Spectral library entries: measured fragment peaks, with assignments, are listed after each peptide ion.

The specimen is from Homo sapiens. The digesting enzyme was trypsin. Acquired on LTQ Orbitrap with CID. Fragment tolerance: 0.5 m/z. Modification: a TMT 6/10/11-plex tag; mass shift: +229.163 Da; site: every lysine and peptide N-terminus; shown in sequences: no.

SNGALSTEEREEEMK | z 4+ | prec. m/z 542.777
254.26 1
336.93 3
376.18 9 "y1"
380.14 3
413.25 1
421.68 4 "b7-H2O^2"
422.29 2
470.71 2
486.08 3
487.57 2
493.99 2
495.25 1
499.71 6
505.80 2
507.15 3 "y2"
511.81 1
525.24 3
526.04 1
529.48 5
531.54 3
532.97 1
533.92 100
535.59 2
554.64 9
559.25 6 "b4"
560.18 2 "b4+i"
581.35 1
590.27 6 "y7^2"
592.72 1
598.45 8
636.22 1
654.88 6 "y8^2"
655.65 1
656.34 1
672.39 4 "b5"
673.38 2 "b5+i"
702.92 1
705.32 6 "y9^2"
706.21 2
740.02 1
748.82 10 "y10^2"
749.89 1
766.87 5 "b12^2"
804.99 1
814.10 1
831.59 17 "b13^2"
832.96 1
Estimated probability: 99%

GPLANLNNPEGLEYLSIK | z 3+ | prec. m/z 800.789
329.82 2
375.08 2
376.22 44 "y1"
377.24 6 "y1+i"
433.32 4
489.36 14 "y2"
490.34 2 "y2+i"
504.09 2
526.28 2
558.31 2
568.44 2
576.31 22 "y3"
577.41 5 "y3+i"
654.07 4 "b11^2"
658.40 22
659.57 12
664.79 2
689.65 14 "y10^2"
710.42 11 "b12^2"
711.28 3
730.00 4
730.94 2
766.21 2
767.15 2
771.63 2
772.91 2
774.97 18 "b13^2"
775.90 6
786.23 4
787.26 12
815.14 17
815.94 16
828.59 4
842.68 2
847.68 2
852.45 4 "y5"
853.55 2 "y5+i"
856.88 43 "b14^2"
871.20 4
872.21 27
904.61 2
909.32 2
912.89 21 "b15^2"
913.64 35
915.12 2
938.97 2
947.33 7
948.14 29
956.91 18 "b16^2"
981.63 3 "y6"
984.30 3
985.26 5
995.33 2
1004.49 100 "b17-H2O^2"
1006.40 3 "b8-NH3"
1013.25 10 "b17^2"
1014.03 4
1023.51 10 "b8"
1024.51 5 "b8+i"
1249.61 2 "b10"
1306.65 2 "b11"
1419.81 3 "b12"
1420.70 2 "b12+i"
1549.81 3
Estimated probability: 99%

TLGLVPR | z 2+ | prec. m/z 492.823
157.99 5
175.07 10 "y1"
176.04 3
212.08 5
230.21 18
248.07 3
255.10 34 "y2-NH3"
256.00 4
272.11 15 "y2"
287.19 4
303.19 5 "a1"
331.17 13 "b1"
354.21 3 "y3-NH3"
371.20 4 "y3"
376.24 5
409.69 2
416.24 3 "a2"
444.26 9 "b2"
461.85 4
468.31 3
469.60 3
470.83 28
472.00 3
479.30 3
480.82 2
481.71 2
483.95 44 "precursor-H2O^2"
487.13 6
501.30 11 "b3"
527.31 2
530.83 4
533.96 8
541.27 20 "y5"
542.34 5 "y5+i"
545.66 3
546.82 3
564.30 2
566.27 2
569.71 4
573.06 3
574.83 2
583.70 6
584.95 3
586.57 9
587.36 5
603.79 3
604.78 3
614.38 52 "b4"
615.46 7 "b4+i"
621.92 3
654.58 28 "y6"
685.41 8 "a5"
695.56 3
712.84 3
713.58 100 "b5"
755.73 18
791.30 4
792.45 3
809.23 2
810.47 4 "b6"
826.43 47
827.52 49
828.67 13
830.32 3
Estimated probability: 99%

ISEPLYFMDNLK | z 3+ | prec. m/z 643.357
331.50 3
346.36 6
359.78 3
361.08 5
375.22 4
376.25 69 "y1"
377.03 7
410.94 4
416.64 4
417.57 3
425.00 7
463.12 5
466.67 14 "b6^2"
481.21 4
489.26 14 "y2"
490.92 8
498.50 4
515.15 2
540.31 53 "b7^2"
541.19 3
548.65 2
559.11 6
562.84 10
567.99 2
572.02 11
580.20 6 "y7^2"
581.10 4
586.45 6
593.57 3
603.64 4
605.93 30 "b8^2"
606.80 3
621.65 2
627.70 9 "y8-H2O^2"
631.87 10
632.55 7
638.19 7
671.42 3
685.29 3 "y9^2"
691.01 5
698.39 3
701.23 18
702.29 7
718.41 20 "y4"
719.41 5 "y4+i"
720.28 6 "b10^2"
721.00 9
747.41 3
754.64 5
769.08 10
776.78 100 "b11^2"
777.51 51
792.16 7
812.52 3
832.34 7 "y5-NH3"
850.47 3
869.05 4
932.46 18 "b6"
933.28 3 "b6+i"
996.40 4 "y6"
1078.39 3
1079.37 10
1080.36 9
1142.83 2
Estimated probability: 99%

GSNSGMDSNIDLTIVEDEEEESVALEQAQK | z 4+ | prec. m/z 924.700
376.22 12 "y1"
377.30 3 "y1+i"
488.25 3 "b3"
504.30 17 "y2"
505.42 3 "y2+i"
575.29 11 "y3 or b4"
576.37 4
597.11 31
632.43 3
645.78 3
654.37 6
702.29 3
703.31 9 "y4"
704.37 4 "y4+i"
711.21 12
744.03 8
752.78 49
761.68 25
763.33 5 "b6"
800.90 4
809.38 100
818.07 5
832.36 9 "y5"
833.39 5 "y5+i"
859.79 6
860.68 2
867.90 32 "b15^2"
878.32 3 "b7"
908.65 5
911.68 3
932.30 3
945.48 5 "y6"
947.33 3 "b8-H2O"
973.52 6
982.56 41
1013.96 3
1016.54 11 "y7"
1017.60 7 "y7+i"
1018.61 3
1022.72 10 "y16-H2O^2"
1023.59 8
1032.04 94
1059.46 10
1065.42 4
1079.41 9 "b9"
1080.35 6 "b9+i"
1088.30 13 "y17^2"
1089.30 9
1139.22 20
1192.53 5 "b10"
1193.47 4 "b10+i"
1195.54 4
1244.59 4
1252.93 12 "y20^2"
1253.86 8
1308.62 3
1323.57 3
1331.80 7
1332.91 5
1376.94 6
1420.65 4 "b12"
1421.64 3 "b12+i"
1504.61 3 "b13-NH3"
1634.75 3 "b14"
Estimated probability: 99%